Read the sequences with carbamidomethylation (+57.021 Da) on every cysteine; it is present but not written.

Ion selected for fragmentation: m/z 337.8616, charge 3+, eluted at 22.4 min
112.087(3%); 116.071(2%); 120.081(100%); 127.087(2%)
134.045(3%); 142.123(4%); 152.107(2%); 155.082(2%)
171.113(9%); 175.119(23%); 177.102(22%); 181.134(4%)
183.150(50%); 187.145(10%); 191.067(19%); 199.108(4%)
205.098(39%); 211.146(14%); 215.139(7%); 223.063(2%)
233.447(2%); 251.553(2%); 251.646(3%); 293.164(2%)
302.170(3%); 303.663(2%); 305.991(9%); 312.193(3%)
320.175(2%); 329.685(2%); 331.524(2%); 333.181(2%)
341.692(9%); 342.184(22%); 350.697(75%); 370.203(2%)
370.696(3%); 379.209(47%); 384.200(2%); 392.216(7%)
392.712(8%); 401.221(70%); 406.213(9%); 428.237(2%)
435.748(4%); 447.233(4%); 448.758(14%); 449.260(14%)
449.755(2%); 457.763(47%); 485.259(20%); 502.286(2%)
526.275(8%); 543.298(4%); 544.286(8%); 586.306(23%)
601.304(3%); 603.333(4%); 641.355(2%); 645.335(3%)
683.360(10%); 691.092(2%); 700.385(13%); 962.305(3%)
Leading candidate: PLTPTGNRR (99%)
Mods: none
Elemental formula: C42H74N16O13
Monoisotopic mass: 1010.5621 Da
Mass error: +0.8 ppm
Intensity explained: 59%
Cleavages seen: 6 of 8
Order not fixed by the main ion series: G6-R8
Fragment annotation:
112.087(3%) imm R-NH3; 116.071(2%) unassigned; 120.081(100%) unassigned; 127.087(2%) unassigned
134.045(3%) unassigned; 142.123(4%) unassigned; 152.107(2%) unassigned; 155.082(2%) unassigned
171.113(9%) internal TP-CO; 175.119(23%) y1; 177.102(22%) unassigned; 181.134(4%) unassigned
183.150(50%) a2; 187.145(10%) internal LT-CO; 191.067(19%) unassigned; 199.108(4%) internal TP
205.098(39%) unassigned; 211.146(14%) b2; 215.139(7%) internal LT; 223.063(2%) unassigned
233.447(2%) unassigned; 251.553(2%) unassigned; 251.646(3%) y4^2+; 293.164(2%) y5-H2O^2+
302.170(3%) y5^2+; 303.663(2%) unassigned; 305.991(9%) unassigned; 312.193(3%) b3
320.175(2%) unassigned; 329.685(2%) unassigned; 331.524(2%) unassigned; 333.181(2%) unassigned
341.692(9%) y6-H2O^2+; 342.184(22%) y6-NH3^2+; 350.697(75%) y6^2+; 370.203(2%) unassigned
370.696(3%) unassigned; 379.209(47%) unassigned; 384.200(2%) unassigned; 392.216(7%) y7-H2O^2+
392.712(8%) unassigned; 401.221(70%) y7^2+; 406.213(9%) unassigned; 428.237(2%) y3-NH3
435.748(4%) unassigned; 447.233(4%) unassigned; 448.758(14%) y8-H2O^2+; 449.260(14%) y8-H2O^2+ iso1
449.755(2%) unassigned; 457.763(47%) y8^2+; 485.259(20%) y4-NH3; 502.286(2%) y4
526.275(8%) internal PTGNR; 543.298(4%) unassigned; 544.286(8%) unassigned; 586.306(23%) y5-NH3
601.304(3%) unassigned; 603.333(4%) y5; 641.355(2%) unassigned; 645.335(3%) unassigned
683.360(10%) y6-NH3; 691.092(2%) unassigned; 700.385(13%) y6; 962.305(3%) unassigned

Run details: This one is from Homo sapiens. The method of fragmentation was HCD.